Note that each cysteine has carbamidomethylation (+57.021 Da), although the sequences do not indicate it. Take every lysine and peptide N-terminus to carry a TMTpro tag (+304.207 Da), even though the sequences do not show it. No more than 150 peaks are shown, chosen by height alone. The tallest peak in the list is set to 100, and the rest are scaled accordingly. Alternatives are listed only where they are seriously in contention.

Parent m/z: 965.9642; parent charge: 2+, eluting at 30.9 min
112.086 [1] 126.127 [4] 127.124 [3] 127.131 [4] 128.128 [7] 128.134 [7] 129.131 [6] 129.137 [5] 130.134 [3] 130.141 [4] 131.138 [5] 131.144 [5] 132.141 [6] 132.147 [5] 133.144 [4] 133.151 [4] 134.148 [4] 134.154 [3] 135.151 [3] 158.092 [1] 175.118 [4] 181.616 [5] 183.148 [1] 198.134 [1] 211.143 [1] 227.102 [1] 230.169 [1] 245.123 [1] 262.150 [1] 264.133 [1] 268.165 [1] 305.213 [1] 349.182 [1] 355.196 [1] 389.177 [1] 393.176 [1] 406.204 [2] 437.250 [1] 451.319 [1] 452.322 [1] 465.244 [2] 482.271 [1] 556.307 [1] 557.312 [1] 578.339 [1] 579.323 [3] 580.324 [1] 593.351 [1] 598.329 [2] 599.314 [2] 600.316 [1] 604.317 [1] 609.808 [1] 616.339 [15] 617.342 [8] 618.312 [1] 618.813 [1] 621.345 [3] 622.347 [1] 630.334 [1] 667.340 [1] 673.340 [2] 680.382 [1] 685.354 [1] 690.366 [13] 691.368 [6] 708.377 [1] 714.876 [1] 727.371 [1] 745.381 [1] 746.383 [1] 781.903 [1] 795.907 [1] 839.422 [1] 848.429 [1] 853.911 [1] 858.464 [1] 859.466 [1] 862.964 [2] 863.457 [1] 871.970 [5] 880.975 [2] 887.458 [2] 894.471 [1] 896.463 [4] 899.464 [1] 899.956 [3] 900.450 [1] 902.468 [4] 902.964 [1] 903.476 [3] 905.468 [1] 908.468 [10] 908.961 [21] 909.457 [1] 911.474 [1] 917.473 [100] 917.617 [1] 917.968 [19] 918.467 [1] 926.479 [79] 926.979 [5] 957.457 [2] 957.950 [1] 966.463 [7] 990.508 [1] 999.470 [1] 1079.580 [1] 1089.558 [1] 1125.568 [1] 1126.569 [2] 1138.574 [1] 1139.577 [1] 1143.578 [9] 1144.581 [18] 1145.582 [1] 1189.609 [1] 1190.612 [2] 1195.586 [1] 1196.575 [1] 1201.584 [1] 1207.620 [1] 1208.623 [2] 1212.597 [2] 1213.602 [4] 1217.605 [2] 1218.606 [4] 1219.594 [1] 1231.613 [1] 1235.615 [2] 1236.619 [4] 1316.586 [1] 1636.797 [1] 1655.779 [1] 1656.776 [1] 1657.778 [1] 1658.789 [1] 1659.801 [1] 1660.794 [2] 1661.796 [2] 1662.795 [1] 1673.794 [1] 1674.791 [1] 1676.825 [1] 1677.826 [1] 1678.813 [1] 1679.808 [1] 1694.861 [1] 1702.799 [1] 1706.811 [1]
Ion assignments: R-NH3 immonium 112.09; tag reporter 126.13; tag reporter 127.12; tag reporter 127.13; tag reporter 128.13; tag reporter 128.13; tag reporter 129.13; tag reporter 129.14; tag reporter 130.13; tag reporter 130.14; tag reporter 131.14; tag reporter 131.14; tag reporter 132.14; tag reporter 132.15; tag reporter 133.14; tag reporter 133.15; tag reporter 134.15; tag reporter 134.15; tag reporter 135.15; y1-NH3 158.09; y1 175.12; y2-NH3 245.12; y2 262.15; cleaved tag 305.21; y3 349.18; y4-NH3 389.18; y4 406.20; a1 437.25; b1 465.24; a2 593.35; y6-H2O 598.33; y6-NH3 599.31; y6-NH3 13C 600.32; b2-NH3 604.32; y6 616.34; y6 13C 617.34; b2 621.35; b2 13C 622.35; b3-H3PO4 690.37; b3-H3PO4 13C 691.37; y7-H2O 727.37; y7 745.38; y7 13C 746.38; y8 858.46; y11-H2O 1125.57; y11 1143.58; y12-H3PO4 1212.60; b8-H3PO4 1217.61
Suggested sequence: CRS(ph)PGMLEPLGSSR, probability 99%
Modifications: phosphorylation on S3; Backbone bonds with an ion: 10 of 13; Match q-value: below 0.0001; Organism: Homo sapiens; Measured neutral mass: 1929.914 Da

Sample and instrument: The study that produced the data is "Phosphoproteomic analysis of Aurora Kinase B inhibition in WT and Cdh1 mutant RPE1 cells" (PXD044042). Sampled organism(s): Homo sapiens. Experimental condition: strain: RPE1; material: cells; tmt mix: wild type and Cdh1 mutant, barasertib and untreated. Protease for the digest: trypsin. Peptides were fragmented with HCD and the spectra were recorded on Orbitrap Eclipse.